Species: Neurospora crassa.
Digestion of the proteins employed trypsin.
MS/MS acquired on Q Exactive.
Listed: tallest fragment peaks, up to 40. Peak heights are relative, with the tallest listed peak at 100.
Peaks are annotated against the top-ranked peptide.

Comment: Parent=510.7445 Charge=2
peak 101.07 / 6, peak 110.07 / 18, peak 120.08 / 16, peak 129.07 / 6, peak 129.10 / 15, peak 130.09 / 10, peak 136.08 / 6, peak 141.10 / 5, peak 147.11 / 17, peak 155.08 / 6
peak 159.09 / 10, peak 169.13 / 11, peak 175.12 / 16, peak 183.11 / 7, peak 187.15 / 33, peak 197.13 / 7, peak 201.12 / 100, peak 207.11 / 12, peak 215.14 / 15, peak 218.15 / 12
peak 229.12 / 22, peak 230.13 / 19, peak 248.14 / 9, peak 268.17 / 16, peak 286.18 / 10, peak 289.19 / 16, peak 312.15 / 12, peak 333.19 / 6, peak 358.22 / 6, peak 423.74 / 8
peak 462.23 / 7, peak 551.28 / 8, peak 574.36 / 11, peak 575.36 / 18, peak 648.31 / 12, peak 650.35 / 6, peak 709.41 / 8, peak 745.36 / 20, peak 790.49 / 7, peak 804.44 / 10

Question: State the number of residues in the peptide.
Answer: 8 amino acid residues.

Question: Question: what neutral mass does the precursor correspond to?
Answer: The value is 1019.474 Da, the product of (m/z − 1.00728) and 2.

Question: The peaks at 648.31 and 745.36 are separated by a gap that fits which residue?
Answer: The residue mass of proline (P) is 97.05, which matches the gap of 97.05.

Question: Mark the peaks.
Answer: 175.12 = y(1); 333.19 = y(3); 462.23 = y(4); 648.31 = y(5); 745.36 = y(6); 101.07 = a(1); 248.14 = a(2); 120.08 = Imm-F; 159.09 = Imm-W

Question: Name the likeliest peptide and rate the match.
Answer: QFPWEGTR [0.90]

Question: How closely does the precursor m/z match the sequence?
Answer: Theoretical m/z 510.7485; mass error -7.9 ppm.

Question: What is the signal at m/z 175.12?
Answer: The peak at m/z 175.12 is the ion y(1), which here means the last residue (R), charge 1+.

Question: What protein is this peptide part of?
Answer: Prephenate dehydrogenase [NADP(+)] (NCU00468, U9W564), residues 205 to 212.